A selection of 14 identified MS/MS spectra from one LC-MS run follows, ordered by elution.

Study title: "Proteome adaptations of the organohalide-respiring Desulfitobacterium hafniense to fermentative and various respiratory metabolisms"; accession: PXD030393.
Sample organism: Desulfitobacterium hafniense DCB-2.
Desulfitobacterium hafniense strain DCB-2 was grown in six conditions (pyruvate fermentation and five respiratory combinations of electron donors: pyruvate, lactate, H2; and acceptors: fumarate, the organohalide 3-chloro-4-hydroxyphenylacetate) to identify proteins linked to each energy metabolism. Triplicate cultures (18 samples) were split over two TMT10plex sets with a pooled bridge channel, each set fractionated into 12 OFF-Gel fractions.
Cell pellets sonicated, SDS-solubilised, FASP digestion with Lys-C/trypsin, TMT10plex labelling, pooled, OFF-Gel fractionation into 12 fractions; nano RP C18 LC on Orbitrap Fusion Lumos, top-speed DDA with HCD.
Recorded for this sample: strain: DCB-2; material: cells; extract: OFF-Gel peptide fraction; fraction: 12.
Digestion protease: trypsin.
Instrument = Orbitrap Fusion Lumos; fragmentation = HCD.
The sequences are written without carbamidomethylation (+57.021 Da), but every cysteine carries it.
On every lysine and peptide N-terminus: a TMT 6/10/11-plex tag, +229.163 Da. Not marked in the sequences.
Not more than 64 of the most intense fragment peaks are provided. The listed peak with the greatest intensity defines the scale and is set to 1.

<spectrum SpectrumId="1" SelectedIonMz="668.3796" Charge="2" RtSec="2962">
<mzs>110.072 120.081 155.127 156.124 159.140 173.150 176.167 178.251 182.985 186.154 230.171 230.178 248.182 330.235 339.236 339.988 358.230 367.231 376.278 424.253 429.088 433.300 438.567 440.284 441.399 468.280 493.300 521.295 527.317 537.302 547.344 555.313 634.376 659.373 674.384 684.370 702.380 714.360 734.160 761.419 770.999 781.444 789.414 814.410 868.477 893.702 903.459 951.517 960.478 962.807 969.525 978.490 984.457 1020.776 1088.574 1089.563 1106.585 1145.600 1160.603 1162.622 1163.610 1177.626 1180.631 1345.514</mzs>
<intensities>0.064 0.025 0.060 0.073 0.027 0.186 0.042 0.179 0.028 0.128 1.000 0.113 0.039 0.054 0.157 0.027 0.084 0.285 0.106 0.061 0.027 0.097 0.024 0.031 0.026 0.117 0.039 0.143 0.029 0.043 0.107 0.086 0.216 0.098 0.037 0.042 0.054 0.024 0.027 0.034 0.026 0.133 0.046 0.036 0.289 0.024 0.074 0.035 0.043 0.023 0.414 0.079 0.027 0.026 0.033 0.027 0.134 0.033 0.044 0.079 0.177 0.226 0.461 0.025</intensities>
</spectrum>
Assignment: HTSFSNGK (near certain, 99%)
Modified residues: only the fixed ones
Mass error: +7.3 ppm
Cleavages seen: 7 of 7
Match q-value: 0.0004
Order taken from the database: none
Explained peaks:
376.278 y1+
433.300 y2+
547.344 y3+
634.376 y4+
781.444 y5+
868.477 y6+
969.525 y7+
367.231 b1+
468.280 b2+
555.313 b3+
702.380 b4+
789.414 b5+
903.459 b6+
960.478 b7+
951.517 y7-H2O+
537.302 b3-H2O+
684.370 b4-H2O+
339.236 a1+
440.284 a2+
527.317 a3+
674.384 a4+
761.419 a5+
659.373 p-H2O++
110.072 imm(H)
120.081 imm(F)
230.171 tag ion

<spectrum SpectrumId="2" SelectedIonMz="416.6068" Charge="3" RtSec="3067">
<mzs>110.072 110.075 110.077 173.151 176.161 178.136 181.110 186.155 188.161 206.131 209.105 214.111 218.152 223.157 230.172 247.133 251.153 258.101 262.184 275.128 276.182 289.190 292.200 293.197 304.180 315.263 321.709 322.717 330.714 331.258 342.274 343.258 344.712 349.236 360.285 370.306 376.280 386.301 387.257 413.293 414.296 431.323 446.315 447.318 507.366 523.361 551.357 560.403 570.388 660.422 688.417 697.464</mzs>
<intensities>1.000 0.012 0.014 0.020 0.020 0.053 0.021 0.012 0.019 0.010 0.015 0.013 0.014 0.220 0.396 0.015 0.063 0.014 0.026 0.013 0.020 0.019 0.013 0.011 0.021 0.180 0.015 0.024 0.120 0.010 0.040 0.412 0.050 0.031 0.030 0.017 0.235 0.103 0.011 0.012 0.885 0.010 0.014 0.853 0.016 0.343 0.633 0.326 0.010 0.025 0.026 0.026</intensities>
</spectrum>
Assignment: IAHHIAK (near certain, 99%)
Modified residues: only the fixed ones
Mass error: +5.6 ppm
Cleavages seen: 6 of 6
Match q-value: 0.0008
Order taken from the database: none
Explained peaks:
376.280 y1+
447.318 y2+
560.403 y3+
697.464 y4+
349.236 y4++
343.258 b1+
414.296 b2+
551.357 b3+
276.182 b3++
688.417 b4+
344.712 b4++
315.263 a1+
386.301 a2+
523.361 a3+
660.422 a4+
181.110 int. AH-CO
209.105 int. AH
223.157 int. HI-CO
247.133 int. HH-CO
251.153 int. HI
275.128 int. HH
110.072 imm(H)
230.172 tag ion

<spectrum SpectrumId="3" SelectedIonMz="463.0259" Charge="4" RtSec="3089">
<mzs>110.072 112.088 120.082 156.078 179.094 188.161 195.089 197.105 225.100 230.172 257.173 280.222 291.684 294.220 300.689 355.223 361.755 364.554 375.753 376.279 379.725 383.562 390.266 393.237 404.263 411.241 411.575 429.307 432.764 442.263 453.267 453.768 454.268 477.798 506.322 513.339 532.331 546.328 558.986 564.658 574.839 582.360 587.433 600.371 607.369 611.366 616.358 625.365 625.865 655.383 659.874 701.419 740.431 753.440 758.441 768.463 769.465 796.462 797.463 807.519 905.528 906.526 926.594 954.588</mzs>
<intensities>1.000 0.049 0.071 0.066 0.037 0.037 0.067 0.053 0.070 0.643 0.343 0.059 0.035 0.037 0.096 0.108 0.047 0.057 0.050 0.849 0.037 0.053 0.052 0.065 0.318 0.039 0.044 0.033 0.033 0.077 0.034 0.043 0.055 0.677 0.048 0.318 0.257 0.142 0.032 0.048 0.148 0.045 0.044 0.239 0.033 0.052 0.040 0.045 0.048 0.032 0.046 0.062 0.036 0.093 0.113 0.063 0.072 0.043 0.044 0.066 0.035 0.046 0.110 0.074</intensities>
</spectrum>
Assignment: KYGFHGTSHK (near certain, 99%)
Modified residues: only the fixed ones
Mass error: +7.0 ppm
Cleavages seen: 9 of 9
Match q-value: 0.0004
Order taken from the database: none
Explained peaks:
376.279 y1+
513.339 y2+
257.173 y2++
600.371 y3+
300.689 y3++
701.419 y4+
758.441 y5+
379.725 y5++
587.433 b1+
294.220 b1++
375.753 b2++
807.519 b3+
404.263 b3++
954.588 b4+
477.798 b4++
546.328 b5++
364.554 b5+++
574.839 b6++
383.562 b6+++
625.365 b7++
582.360 y3-H2O+
291.684 y3-H2O++
740.431 y5-H2O+
616.358 b7-H2O++
659.874 b8-H2O++
926.594 a4+
195.089 int. HG
197.105 int. SH-CO
225.100 int. SH
110.072 imm(H)
120.082 imm(F)
230.172 tag ion
625.865 b7++ isotope

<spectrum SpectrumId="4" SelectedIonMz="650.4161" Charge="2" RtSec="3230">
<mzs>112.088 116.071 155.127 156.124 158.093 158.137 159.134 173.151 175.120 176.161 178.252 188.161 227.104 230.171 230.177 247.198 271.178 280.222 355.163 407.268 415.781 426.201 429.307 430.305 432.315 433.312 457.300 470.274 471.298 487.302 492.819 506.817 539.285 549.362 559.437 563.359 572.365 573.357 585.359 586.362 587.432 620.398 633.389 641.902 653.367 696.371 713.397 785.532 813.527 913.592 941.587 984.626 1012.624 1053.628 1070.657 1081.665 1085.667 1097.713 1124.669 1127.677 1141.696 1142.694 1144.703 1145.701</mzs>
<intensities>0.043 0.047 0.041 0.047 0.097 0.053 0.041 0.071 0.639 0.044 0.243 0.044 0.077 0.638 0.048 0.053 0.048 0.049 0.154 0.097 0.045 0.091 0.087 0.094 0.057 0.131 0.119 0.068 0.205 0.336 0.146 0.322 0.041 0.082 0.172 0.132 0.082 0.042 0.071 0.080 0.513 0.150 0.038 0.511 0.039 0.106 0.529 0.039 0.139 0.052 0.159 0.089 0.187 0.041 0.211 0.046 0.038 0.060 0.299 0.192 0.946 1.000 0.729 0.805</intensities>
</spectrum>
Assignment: KPEQALR (very likely, 95%)
Modified residues: only the fixed ones
Mass error: +7.7 ppm
Cleavages seen: 5 of 6
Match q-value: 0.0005
Order taken from the database: P2-E3
Explained peaks:
175.120 y1+
487.302 y4+
713.397 y6+
587.432 b1+
813.527 b3+
941.587 b4+
471.298 b4++
1012.624 b5+
506.817 b5++
563.359 b6++
158.093 y1-NH3+
271.178 y2-NH3+
470.274 y4-NH3+
696.371 y6-NH3+
559.437 a1+
785.532 a3+
913.592 a4+
984.626 a5+
641.902 p-NH3++
355.163 int. PEQ
426.201 int. PEQA
539.285 int. PEQAL
112.088 imm(R-NH3)
230.171 tag ion

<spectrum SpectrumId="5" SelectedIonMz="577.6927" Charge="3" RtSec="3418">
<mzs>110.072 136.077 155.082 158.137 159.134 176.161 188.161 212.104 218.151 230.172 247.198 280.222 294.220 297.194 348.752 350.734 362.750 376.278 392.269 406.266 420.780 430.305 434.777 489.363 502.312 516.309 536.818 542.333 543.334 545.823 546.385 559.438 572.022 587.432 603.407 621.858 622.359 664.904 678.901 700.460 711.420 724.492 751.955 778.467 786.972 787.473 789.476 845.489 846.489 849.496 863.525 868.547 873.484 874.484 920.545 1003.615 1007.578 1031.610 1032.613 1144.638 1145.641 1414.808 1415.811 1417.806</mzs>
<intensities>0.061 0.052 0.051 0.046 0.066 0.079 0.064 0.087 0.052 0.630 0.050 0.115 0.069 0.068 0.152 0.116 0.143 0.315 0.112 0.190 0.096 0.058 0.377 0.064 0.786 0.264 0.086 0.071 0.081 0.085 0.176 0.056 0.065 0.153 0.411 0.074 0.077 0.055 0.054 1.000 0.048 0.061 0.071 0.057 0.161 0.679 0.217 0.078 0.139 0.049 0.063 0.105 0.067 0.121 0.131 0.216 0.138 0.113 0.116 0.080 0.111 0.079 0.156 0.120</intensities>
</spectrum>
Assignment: KHFEIGAGGK (very likely, 85%) or other (long shot, 15%)
Modified residues: only the fixed ones
Mass error: +6.6 ppm
Cleavages seen: 3 of 9
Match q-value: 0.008
Order taken from the database: F3-G9
Explained peaks:
376.278 y1+
1007.578 y8+
1144.638 y9+
587.432 b1+
294.220 b1++
724.492 b2+
362.750 b2++
559.438 a1+
572.022 p-NH3+++
110.072 imm(H)
230.172 tag ion
1145.641 y9+ isotope

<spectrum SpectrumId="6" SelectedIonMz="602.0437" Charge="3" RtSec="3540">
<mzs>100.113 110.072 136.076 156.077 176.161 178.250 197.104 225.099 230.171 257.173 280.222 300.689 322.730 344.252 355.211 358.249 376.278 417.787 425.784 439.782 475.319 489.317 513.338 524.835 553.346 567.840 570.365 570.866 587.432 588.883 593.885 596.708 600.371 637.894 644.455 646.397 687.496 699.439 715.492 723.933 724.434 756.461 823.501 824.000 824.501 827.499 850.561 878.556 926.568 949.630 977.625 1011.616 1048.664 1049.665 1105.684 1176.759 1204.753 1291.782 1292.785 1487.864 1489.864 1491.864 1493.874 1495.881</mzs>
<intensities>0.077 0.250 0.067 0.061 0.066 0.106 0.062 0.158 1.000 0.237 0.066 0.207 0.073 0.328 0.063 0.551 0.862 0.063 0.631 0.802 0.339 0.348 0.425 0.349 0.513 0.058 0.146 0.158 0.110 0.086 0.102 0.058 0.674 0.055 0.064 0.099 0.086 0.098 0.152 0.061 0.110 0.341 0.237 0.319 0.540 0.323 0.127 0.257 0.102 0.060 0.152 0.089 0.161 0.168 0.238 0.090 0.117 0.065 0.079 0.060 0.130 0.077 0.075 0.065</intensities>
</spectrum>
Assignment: KGAYVAGVSHK (near certain, 99%)
Modified residues: only the fixed ones
Mass error: +6.5 ppm
Cleavages seen: 10 of 10
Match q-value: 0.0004
Order taken from the database: none
Explained peaks:
376.278 y1+
513.338 y2+
257.173 y2++
600.371 y3+
300.689 y3++
699.439 y4+
756.461 y5+
827.499 y6+
926.568 y7+
587.432 b1+
644.455 b2+
322.730 b2++
715.492 b3+
358.249 b3++
878.556 b4+
439.782 b4++
977.625 b5+
489.317 b5++
1048.664 b6+
524.835 b6++
1105.684 b7+
553.346 b7++
1204.753 b8+
1291.782 b9+
646.397 b9++
687.496 a3+
850.561 a4+
949.630 a5+
1176.759 a8+
197.104 int. SH-CO
225.099 int. SH
110.072 imm(H)
136.076 imm(Y)
230.171 tag ion
1049.665 b6+ isotope
1292.785 b9+ isotope

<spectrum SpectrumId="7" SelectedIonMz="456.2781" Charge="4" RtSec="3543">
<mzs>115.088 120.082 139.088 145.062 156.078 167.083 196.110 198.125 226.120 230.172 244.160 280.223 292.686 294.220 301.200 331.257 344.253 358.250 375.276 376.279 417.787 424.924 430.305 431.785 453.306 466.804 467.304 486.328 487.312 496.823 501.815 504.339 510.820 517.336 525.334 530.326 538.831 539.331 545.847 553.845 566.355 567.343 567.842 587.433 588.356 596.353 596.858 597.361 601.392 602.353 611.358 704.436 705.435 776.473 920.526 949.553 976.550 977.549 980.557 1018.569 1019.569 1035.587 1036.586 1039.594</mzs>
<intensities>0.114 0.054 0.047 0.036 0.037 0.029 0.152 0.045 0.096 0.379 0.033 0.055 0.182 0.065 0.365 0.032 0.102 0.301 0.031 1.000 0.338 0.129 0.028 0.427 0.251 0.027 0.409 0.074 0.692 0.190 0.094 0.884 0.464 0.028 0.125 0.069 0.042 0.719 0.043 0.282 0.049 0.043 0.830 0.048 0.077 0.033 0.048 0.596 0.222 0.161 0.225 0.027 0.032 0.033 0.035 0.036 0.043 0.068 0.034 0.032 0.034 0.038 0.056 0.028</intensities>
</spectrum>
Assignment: KQFASGGSPQK (near certain, 99%)
Modified residues: only the fixed ones
Mass error: +6.3 ppm
Cleavages seen: 10 of 10
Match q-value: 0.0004
Order taken from the database: none
Explained peaks:
376.279 y1+
504.339 y2+
601.392 y3+
301.200 y3++
587.433 b1+
294.220 b1++
358.250 b2++
431.785 b3++
467.304 b4++
510.820 b5++
539.331 b6++
567.842 b7++
611.358 b8++
486.328 y2-H2O+
487.312 y2-NH3+
244.160 y2-NH3++
292.686 y3-NH3++
501.815 b5-H2O++
530.326 b6-H2O++
602.353 b8-H2O++
145.062 int. SG
198.125 int. PQ-CO
226.120 int. PQ
120.082 imm(F)
230.172 tag ion

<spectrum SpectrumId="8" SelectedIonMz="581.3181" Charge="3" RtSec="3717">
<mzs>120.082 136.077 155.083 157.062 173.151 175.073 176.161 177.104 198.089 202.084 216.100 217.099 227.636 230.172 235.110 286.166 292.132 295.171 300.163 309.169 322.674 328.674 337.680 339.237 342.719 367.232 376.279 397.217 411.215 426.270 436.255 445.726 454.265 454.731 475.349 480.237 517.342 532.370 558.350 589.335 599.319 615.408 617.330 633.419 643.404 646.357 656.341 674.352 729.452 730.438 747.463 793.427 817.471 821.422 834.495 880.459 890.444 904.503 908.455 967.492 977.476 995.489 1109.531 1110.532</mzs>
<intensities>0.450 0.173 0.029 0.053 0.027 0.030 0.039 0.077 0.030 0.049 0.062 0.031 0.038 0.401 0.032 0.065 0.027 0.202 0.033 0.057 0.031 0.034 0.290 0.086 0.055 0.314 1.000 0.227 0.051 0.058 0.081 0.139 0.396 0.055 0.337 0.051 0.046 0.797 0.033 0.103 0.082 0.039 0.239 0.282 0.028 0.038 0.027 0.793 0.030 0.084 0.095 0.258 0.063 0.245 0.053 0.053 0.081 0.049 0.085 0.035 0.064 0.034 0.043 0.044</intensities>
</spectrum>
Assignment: HSYGFSSNTGVK (near certain, 99%)
Modified residues: only the fixed ones
Mass error: +7.1 ppm
Cleavages seen: 11 of 11
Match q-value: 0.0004
Order taken from the database: none
Explained peaks:
376.279 y1+
475.349 y2+
532.370 y3+
633.419 y4+
747.463 y5+
834.495 y6+
367.232 b1+
454.265 b2+
227.636 b2++
617.330 b3+
309.169 b3++
674.352 b4+
337.680 b4++
821.422 b5+
411.215 b5++
908.455 b6+
454.731 b6++
995.489 b7+
1109.531 b8+
615.408 y4-H2O+
729.452 y5-H2O+
730.438 y5-NH3+
817.471 y6-NH3+
904.503 y7-NH3+
436.255 b2-H2O+
599.319 b3-H2O+
300.163 b3-H2O++
656.341 b4-H2O+
328.674 b4-H2O++
890.444 b6-H2O+
445.726 b6-H2O++
977.476 b7-H2O+
339.237 a1+
426.270 a2+
589.335 a3+
646.357 a4+
793.427 a5+
880.459 a6+
967.492 a7+
157.062 int. SS-H2O
175.073 int. SS
198.089 int. NT-H2O
202.084 int. SN
216.100 int. NT
217.099 int. FS-H2O
235.110 int. FS
292.132 int. GFS
120.082 imm(F)
136.077 imm(Y)
230.172 tag ion
1110.532 b8+ isotope

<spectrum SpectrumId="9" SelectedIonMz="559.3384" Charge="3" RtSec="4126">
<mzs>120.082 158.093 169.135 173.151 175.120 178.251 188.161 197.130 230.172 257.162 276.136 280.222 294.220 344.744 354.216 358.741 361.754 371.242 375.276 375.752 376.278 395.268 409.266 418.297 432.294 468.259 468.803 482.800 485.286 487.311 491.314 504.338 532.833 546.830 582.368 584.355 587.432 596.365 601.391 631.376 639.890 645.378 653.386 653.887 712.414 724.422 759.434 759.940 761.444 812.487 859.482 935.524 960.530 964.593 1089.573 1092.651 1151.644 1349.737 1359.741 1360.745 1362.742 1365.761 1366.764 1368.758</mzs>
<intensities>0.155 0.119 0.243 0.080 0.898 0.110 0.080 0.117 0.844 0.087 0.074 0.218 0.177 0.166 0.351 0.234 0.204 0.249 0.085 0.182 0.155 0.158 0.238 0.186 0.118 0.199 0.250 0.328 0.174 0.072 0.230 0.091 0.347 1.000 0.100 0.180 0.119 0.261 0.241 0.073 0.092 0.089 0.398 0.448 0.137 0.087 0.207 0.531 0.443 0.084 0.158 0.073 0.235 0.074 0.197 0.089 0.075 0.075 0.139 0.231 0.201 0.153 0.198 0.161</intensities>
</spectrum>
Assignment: KETFQVNPVR (near certain, 99%)
Modified residues: only the fixed ones
Mass error: +6.6 ppm
Cleavages seen: 8 of 9
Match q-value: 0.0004
Order taken from the database: P8-V9
Explained peaks:
175.120 y1+
371.242 y3+
485.286 y4+
584.355 y5+
712.414 y6+
859.482 y7+
960.530 y8+
1089.573 y9+
587.432 b1+
294.220 b1++
358.741 b2++
409.266 b3++
964.593 b4+
482.800 b4++
1092.651 b5+
546.830 b5++
596.365 b6++
653.386 b7++
158.093 y1-NH3+
257.162 y2-NH3+
354.216 y3-NH3+
468.259 y4-NH3+
169.135 int. PV-CO
197.130 int. PV
276.136 int. FQ
120.082 imm(F)
230.172 tag ion
653.887 b7++ isotope

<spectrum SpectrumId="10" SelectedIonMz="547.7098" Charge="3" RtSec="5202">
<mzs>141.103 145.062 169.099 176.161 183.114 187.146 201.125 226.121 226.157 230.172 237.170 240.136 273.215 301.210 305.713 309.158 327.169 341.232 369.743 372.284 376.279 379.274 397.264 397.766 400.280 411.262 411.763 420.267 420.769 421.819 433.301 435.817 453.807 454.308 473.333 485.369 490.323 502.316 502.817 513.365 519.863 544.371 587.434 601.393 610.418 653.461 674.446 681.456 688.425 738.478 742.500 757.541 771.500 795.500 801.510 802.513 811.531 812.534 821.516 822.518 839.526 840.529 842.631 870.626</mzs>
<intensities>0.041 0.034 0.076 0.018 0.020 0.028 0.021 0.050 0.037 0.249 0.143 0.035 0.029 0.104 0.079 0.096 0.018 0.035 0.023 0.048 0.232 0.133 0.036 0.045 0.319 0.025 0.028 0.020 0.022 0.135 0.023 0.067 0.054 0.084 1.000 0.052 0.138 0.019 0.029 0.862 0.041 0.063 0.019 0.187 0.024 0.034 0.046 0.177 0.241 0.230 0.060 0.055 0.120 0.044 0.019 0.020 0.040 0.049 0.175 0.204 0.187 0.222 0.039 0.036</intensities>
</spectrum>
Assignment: KLGIPAIGGK (very likely, 90%)
Modified residues: only the fixed ones
Mass error: +7.2 ppm
Cleavages seen: 8 of 9
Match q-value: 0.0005
Order taken from the database: L2-G3
Explained peaks:
376.279 y1+
433.301 y2+
490.323 y3+
674.446 y5+
771.500 y6+
587.434 b1+
757.541 b3+
379.274 b3++
870.626 b4+
435.817 b4++
519.863 b6++
842.631 a4+
230.172 tag ion
Further peaks fit a co-eluting peptide: AVLPAGTLSGAPK/3 at m/z 547.35, with b2+ 400.280, y2+ 473.333, b3+ 513.365, y3+ 544.371, y4+ 601.393, b4+ 610.418, b5+ 681.456, y5+ 688.425, b6+ 738.478, y6+ 801.510, b7+ 839.526

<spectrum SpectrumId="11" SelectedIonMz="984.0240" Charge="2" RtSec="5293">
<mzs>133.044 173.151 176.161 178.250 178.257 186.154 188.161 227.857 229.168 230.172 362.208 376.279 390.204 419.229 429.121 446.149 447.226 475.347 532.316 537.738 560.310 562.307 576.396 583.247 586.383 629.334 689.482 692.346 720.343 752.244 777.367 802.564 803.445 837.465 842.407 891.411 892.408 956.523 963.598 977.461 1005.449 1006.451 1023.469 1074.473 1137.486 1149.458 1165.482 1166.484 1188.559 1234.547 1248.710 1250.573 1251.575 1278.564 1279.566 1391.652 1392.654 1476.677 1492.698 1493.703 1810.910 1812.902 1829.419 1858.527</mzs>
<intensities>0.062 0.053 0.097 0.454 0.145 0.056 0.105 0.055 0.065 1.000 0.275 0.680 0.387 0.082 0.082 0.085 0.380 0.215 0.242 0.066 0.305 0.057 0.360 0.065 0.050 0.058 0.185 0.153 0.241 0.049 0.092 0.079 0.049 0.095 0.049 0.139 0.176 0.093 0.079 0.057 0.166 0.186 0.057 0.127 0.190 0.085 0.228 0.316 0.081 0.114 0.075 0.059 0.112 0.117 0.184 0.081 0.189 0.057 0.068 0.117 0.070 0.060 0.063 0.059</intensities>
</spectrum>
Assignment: CGLCGNNCLLTVK (near certain, 99%)
Modified residues: only the fixed ones
Mass error: +6.6 ppm
Cleavages seen: 12 of 12
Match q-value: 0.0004
Order taken from the database: none
Explained peaks:
376.279 y1+
475.347 y2+
576.396 y3+
689.482 y4+
802.564 y5+
390.204 b1+
447.226 b2+
560.310 b3+
720.343 b4+
777.367 b5+
891.411 b6+
1005.449 b7+
1165.482 b8+
1278.564 b9+
1391.652 b10+
1492.698 b11+
362.208 a1+
419.229 a2+
532.316 a3+
692.346 a4+
977.461 a7+
1137.486 a8+
1250.573 a9+
446.149 int. CGNN
133.044 imm(C(cam))
230.172 tag ion
1006.451 b7+ isotope
1166.484 b8+ isotope
1279.566 b9+ isotope
1493.703 b11+ isotope

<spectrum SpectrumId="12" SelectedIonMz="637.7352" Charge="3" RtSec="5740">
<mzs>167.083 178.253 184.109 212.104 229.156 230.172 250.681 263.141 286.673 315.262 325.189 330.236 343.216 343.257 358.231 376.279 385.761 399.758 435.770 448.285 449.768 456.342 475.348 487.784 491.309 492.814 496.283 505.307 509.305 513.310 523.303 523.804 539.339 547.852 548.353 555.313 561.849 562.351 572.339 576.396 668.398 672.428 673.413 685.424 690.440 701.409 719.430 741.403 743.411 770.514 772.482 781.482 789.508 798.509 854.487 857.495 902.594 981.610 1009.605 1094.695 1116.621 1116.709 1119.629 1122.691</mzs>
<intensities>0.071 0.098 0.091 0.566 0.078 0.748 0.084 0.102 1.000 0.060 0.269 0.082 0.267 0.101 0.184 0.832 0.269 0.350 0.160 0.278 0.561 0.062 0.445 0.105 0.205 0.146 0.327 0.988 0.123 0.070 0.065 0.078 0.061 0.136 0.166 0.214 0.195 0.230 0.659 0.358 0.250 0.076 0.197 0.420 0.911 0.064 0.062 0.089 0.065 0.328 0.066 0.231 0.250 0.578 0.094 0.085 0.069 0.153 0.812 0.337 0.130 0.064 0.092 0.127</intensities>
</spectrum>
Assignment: RADLIPNLVNTVK (near certain, 99%)
Modified residues: only the fixed ones
Mass error: +6.2 ppm
Cleavages seen: 11 of 12
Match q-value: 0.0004
Order taken from the database: R1-A2
Explained peaks:
376.279 y1+
475.348 y2+
576.396 y3+
690.440 y4+
789.508 y5+
902.594 y6+
229.156 b2++
572.339 b3+
286.673 b3++
685.424 b4+
343.216 b4++
798.509 b5+
399.758 b5++
448.285 b6++
1009.605 b7+
505.307 b7++
1122.691 b8+
561.849 b8++
672.428 y4-H2O+
673.413 y4-NH3+
772.482 y5-NH3+
719.430 y11-NH3++
555.313 b3-NH3+
781.482 b5-NH3+
770.514 a5+
981.610 a7+
1094.695 a8+
184.109 int. PN-CO
212.104 int. PN
325.189 int. IPN
230.172 tag ion
562.351 b8++ isotope

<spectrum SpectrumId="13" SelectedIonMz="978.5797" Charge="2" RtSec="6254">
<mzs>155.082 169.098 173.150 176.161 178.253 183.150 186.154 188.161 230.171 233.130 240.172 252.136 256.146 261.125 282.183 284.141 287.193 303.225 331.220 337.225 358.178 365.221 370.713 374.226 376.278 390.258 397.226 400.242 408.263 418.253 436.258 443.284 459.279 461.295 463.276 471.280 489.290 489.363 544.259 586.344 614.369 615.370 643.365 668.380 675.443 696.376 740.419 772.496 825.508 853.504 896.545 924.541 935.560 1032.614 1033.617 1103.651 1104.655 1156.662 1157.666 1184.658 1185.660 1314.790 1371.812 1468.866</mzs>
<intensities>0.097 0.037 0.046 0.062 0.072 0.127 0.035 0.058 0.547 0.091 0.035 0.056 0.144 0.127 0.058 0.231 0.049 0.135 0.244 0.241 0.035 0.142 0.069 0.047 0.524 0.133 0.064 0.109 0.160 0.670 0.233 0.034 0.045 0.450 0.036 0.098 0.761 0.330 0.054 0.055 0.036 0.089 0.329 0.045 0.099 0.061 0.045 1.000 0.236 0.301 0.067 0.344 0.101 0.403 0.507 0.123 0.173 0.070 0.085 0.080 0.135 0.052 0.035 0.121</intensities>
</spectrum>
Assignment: TSAPGPIAPYPWIK (near certain, 99%)
Modified residues: only the fixed ones
Mass error: +8.3 ppm
Cleavages seen: 13 of 13
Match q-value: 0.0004
Order taken from the database: none
Explained peaks:
376.278 y1+
489.363 y2+
675.443 y3+
772.496 y4+
935.560 y5+
1032.614 y6+
1103.651 y7+
331.220 b1+
418.253 b2+
489.290 b3+
586.344 b4+
643.365 b5+
740.419 b6+
853.504 b7+
924.541 b8+
1184.658 b10+
400.242 b2-H2O+
471.280 b3-H2O+
303.225 a1+
390.258 a2+
461.295 a3+
615.370 a5+
825.508 a7+
896.545 a8+
1156.662 a10+
155.082 int. PG
169.098 int. AP
233.130 int. PY-CO
252.136 int. PGP
256.146 int. PW-CO
261.125 int. PY
282.183 int. PIA
284.141 int. PW
358.178 int. PYP
365.221 int. PGPI
397.226 int. PWI
436.258 int. PGPIA
544.259 int. PYPW
230.171 tag ion
1033.617 y6+ isotope
1157.666 a10+ isotope

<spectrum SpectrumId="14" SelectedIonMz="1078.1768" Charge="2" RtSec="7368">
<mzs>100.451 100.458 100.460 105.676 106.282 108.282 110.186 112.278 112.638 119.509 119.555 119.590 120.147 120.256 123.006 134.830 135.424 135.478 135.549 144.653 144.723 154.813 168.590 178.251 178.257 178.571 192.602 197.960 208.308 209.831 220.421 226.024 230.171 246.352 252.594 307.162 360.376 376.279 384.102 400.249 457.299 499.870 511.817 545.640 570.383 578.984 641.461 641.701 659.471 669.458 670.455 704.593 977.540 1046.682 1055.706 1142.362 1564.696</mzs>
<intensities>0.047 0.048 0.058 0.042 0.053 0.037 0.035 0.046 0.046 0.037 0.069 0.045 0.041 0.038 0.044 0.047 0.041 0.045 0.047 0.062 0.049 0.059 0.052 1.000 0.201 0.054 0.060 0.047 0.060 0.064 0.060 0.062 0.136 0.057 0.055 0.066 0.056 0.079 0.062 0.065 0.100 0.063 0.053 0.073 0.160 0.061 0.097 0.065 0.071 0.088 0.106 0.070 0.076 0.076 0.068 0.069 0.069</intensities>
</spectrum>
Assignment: GGLLVM[Oxidation]AVNPVSLGLLK (very likely, 90%)
Modified residues: oxidation on M6
Mass error: +8.1 ppm
Cleavages seen: 6 of 16
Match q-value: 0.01
Order taken from the database: G1-L3, M6-N9, P10-L13, G14-L16
Explained peaks:
376.279 y1+
659.471 y4+
1055.706 y8+
457.299 b3+
570.383 b4+
669.458 b5+
641.461 y4-H2O+
230.171 tag ion